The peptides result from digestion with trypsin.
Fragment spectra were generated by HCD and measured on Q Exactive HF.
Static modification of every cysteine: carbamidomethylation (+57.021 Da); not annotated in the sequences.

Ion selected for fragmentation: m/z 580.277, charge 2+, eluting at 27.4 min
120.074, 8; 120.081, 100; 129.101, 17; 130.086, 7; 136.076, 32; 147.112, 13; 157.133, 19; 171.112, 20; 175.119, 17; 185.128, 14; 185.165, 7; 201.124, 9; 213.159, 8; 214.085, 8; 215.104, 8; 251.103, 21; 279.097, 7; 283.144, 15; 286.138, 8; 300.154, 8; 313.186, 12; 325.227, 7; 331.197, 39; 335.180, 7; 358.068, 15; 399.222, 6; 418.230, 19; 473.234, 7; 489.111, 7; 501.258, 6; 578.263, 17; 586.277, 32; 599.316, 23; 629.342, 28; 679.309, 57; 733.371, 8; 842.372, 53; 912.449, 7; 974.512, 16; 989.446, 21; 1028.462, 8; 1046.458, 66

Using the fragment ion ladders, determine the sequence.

Charge 2+ and m/z 580.277 put the neutral mass of the precursor at 1158.539 Da.

y fragments, read from the C-terminus, starting with one water and one proton (19.018):
y1 147.112: +128.094 = K
y3 331.197: +184.085 = possibly P + S (order not shown)
y4 418.230: +87.033 = S
y5 578.263: +160.033 = C(+57.02)
y6 679.309: +101.046 = T
y7 842.372: +163.063 = Y
y8 989.446: +147.074 = F
y9 1046.458: +57.012 = G
Step from the final y ion to the whole peptide (MH+): 113.09 = L/I

What the steps support is LGFYTCS[gap 184.085]K; they leave the rest open. Any L could be I.

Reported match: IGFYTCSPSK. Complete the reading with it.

- PS: calculated 184.085, observed 184.085
Whole peptide: calculated 1158.538 Da, measured 1158.539.

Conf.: 0.99
Identified fragments: 147.112 = y1, 331.197 = y3, 418.230 = y4, 578.263 = y5, 679.309 = y6, 842.372 = y7, 989.446 = y8, 1046.458 = y9, 171.112 = b2, 129.101 = y1-H2O, 130.086 = y1-NH3, 313.186 = y3-H2O, 1028.462 = y9-H2O, 120.081 = immonium F, 136.076 = immonium Y